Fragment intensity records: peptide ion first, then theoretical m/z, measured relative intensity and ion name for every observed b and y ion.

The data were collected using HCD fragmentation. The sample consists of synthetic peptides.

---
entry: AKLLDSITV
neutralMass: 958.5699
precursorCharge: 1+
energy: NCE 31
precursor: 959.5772
moz: [200.139, 219.134, 313.223, 426.307, 541.334, 628.366, 647.361, 741.451, 760.445, 842.498]
intensity: [614, 119, 520, 572, 911, 773, 69, 1000, 64, 382]
label: ["b2", "y2", "b3", "b4", "b5", "b6", "y6", "b7", "y7", "b8"]

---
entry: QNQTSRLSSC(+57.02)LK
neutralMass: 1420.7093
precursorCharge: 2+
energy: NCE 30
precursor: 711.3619
moz: [147.113, 243.109, 260.197, 638.309, 647.333, 950.509, 1002.496, 1051.556, 1162.527, 1179.615, 1275.611]
intensity: [1000, 311, 507, 479, 871, 317, 338, 375, 807, 501, 586]
label: ["y1", "b2", "y2", "b11²⁺", "y11²⁺", "y8", "b9", "y9", "b10", "y10", "b11"]

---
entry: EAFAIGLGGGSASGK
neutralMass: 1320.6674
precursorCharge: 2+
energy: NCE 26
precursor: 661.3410
moz: [147.113, 201.087, 204.134, 291.166, 348.155, 362.203, 419.193, 449.235, 452.248, 487.767, 506.257, 532.277, 561.301, 563.278, 589.298, 620.300, 702.382, 733.384, 759.404, 790.405, 873.446, 903.489, 974.527, 1121.595]
intensity: [8, 99, 24, 40, 169, 18, 274, 15, 25, 6, 22, 88, 56, 100, 63, 413, 39, 132, 13, 1000, 4, 291, 146, 42]
label: ["y1", "b2", "y2", "y3", "b3", "y4", "b4", "y5", "y11²⁺", "y12²⁺", "y6", "b5", "y13²⁺", "y7", "b6", "y8", "b7", "y9", "b8", "y10", "b10", "y11", "y12", "y13"]

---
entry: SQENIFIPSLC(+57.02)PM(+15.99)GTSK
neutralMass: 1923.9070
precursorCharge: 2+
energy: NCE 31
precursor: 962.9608
moz: [147.113, 216.098, 234.145, 345.140, 392.214, 459.183, 539.249, 547.254, 572.267, 603.797, 636.302, 719.336, 796.333, 832.420, 909.417, 996.449, 1093.502, 1206.586, 1353.654, 1466.738, 1580.781, 1709.824]
intensity: [2, 138, 10, 71, 17, 120, 4, 12, 206, 3, 202, 132, 74, 88, 23, 28, 1000, 130, 167, 17, 8, 3]
label: ["y1", "b2", "y2", "b3", "y4", "b4", "y5", "y10²⁺", "b5", "y11²⁺", "y6", "b6", "y7", "b7", "y8", "y9", "y10", "y11", "y12", "y13", "y14", "y15"]